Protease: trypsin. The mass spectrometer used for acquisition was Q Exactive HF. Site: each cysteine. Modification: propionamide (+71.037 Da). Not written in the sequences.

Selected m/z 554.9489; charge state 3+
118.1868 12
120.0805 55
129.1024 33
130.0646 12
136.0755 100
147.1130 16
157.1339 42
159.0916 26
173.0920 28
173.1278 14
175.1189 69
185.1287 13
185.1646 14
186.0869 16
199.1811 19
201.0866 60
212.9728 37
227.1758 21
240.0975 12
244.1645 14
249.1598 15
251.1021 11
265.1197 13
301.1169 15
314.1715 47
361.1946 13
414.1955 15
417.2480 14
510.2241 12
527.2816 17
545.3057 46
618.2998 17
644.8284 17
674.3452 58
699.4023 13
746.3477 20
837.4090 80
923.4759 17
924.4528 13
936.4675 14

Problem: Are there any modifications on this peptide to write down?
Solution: Modifications to report: none.

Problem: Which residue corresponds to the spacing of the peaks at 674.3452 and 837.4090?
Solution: Difference 163.0638, in line with tyrosine (Y) (residue mass 163.0633).

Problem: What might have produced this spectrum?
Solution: AEIIGQDVYEQLER
Confidence: 99%
Also possible: none

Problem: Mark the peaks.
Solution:
136.0755: imm(Y)
837.4090: y6+
175.1189: y1+
201.0866: b2+
674.3452: y5+
314.1715: b3+
545.3057: y4+
173.0920: a2+
227.1758: int(II)
199.1811: int(II-CO)
186.0869: int(GQ)
414.1955: int(IGQD)
417.2480: y3+
936.4675: y7+